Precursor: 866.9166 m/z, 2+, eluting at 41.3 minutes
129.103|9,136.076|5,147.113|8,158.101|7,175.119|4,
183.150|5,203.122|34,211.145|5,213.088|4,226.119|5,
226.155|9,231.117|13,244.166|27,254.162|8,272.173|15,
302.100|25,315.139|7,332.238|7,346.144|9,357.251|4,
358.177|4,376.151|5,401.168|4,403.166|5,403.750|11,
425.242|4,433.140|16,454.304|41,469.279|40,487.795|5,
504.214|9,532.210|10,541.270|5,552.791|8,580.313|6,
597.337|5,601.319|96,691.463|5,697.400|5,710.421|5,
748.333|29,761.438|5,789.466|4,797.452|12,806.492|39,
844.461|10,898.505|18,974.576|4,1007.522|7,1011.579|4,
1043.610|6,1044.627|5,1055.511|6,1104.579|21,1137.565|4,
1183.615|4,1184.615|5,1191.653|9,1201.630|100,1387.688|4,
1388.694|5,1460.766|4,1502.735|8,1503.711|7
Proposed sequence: MVDGEPPYFNEPPLK
Confidence in the match: fairly high
Not ruled out: MVDGEPPYFNEPLPK - very low
Modifications: none
Molecular formula: C80H117N17O24S
Bonds covered: 10 of 14
Protein: Serine/threonine-protein kinase PAK 4 (PAK4, O96013)
Position in protein: 508-522
Taxon: Homo sapiens
Labelled peaks under the best match: y1-H2O 129.103 | imm Y 136.076 | y1 147.113 | internal PL-CO 183.150 | a2 203.122 | internal PL 211.145 | b2 231.117 | internal DGE 302.100 | b3 346.144 | y3 357.251 | internal PPY 358.177 | internal VDGE 401.168 | b4 403.166 | y4 454.304 | a5 504.214 | b5 532.210 | y9(2+) 552.791 | y10(2+) 601.319 | internal PPYFNE 748.333 | y7 844.461 | y8 1007.522 | y9 1104.579 | y10-H2O 1183.615 | y10-NH3 1184.615 | y10 1201.630 | y12 1387.688 | y12+i 1388.694 | y13 1502.735

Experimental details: Sample: Homo sapiens. Acquired with HCD fragmentation.